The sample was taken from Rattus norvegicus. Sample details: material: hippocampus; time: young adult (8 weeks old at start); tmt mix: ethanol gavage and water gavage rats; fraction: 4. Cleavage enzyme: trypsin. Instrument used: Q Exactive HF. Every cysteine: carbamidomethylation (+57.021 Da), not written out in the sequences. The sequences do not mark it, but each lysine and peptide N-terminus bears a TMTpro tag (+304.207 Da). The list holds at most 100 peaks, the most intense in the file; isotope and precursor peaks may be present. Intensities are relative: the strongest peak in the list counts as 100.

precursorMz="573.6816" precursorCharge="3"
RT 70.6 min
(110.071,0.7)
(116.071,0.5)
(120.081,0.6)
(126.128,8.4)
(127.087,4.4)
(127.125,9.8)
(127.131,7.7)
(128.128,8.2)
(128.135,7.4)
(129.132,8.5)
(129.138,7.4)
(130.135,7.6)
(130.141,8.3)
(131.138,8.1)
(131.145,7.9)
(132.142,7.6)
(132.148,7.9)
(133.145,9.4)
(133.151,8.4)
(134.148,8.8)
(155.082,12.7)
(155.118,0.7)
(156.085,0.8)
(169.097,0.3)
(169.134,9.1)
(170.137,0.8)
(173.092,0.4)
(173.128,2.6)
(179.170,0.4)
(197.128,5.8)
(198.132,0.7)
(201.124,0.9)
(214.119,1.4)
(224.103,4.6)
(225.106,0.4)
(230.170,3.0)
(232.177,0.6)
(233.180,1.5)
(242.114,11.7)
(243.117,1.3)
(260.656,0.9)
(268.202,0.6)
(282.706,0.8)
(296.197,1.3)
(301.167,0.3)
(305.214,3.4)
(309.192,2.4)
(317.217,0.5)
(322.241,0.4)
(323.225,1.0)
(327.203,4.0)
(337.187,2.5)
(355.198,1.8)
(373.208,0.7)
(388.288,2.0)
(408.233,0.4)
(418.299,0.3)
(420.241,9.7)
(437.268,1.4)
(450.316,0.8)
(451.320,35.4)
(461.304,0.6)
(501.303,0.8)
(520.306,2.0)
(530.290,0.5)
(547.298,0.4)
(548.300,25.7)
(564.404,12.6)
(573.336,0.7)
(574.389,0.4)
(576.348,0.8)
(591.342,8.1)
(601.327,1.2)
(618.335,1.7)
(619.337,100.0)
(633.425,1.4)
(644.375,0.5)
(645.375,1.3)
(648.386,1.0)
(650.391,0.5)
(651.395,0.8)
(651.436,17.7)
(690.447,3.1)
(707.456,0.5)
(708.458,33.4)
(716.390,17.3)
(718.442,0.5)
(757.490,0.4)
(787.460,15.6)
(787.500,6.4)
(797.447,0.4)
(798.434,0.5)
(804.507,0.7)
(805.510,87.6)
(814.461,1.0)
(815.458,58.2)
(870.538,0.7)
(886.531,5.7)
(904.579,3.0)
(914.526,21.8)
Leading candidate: DQAPVVPGSLK, probability 99%
Chemical formula: C65[13C]14H133N15[15N]4O22
Calculated monoisotopic mass: 1718.0224 Da
Explained intensity: 94%
Bond coverage: 10 of 10
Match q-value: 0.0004
Source protein: Microtubule-associated protein 6 (Map6, Q63560)
Location: 668-678
Protein's organism: Rattus norvegicus
Neutral mass: 1718.023 Da
Matched peaks: 619.337 = b3 | 805.510 = y5 | 815.458 = b5 | 451.320 = y1 | 708.458 = y4 | 548.300 = b2 | 914.526 = b6 | 651.436 = y3 | 716.390 = b4 | 787.460 = a5 | 155.082 = int(PG) | 564.404 = y2 | 242.114 = int(PGS) | 127.125 = tag reporter | 420.241 = b1 | 133.145 = tag reporter | 169.134 = int(PV-CO) | 134.148 = tag reporter | 129.132 = tag reporter | 133.151 = tag reporter | 126.128 = tag reporter | 130.141 = tag reporter | 128.128 = tag reporter | 131.138 = tag reporter | 591.342 = a3 | 131.145 = tag reporter | 132.148 = tag reporter | 127.131 = tag reporter | 132.142 = tag reporter | 130.135 = tag reporter | 128.135 = tag reporter | 129.138 = tag reporter | 787.500 = y5-H2O | 197.128 = int(PV) | 886.531 = a6 | 224.103 = int(PGS-H2O) | 127.087 = int(PG-CO) | 305.214 = tag ion | 690.447 = y4-H2O | 904.579 = y6 | 173.128 = int(SL-CO) | 520.306 = a2 | 355.198 = int(PGSL) | 633.425 = y3-H2O | 296.197 = int(PVV) | 243.117 = int(PGS) 13C | 601.327 = b3-H2O | 201.124 = int(SL) | 170.137 = int(PV-CO) 13C | 156.085 = int(PG) 13C | 282.706 = y2++ | 198.132 = int(PV) 13C | 798.434 = b5-NH3 | 530.290 = b2-H2O | 317.217 = y3-H2O++ | 797.447 = b5-H2O | 225.106 = int(PGS-H2O) 13C | 169.097 = int(AP)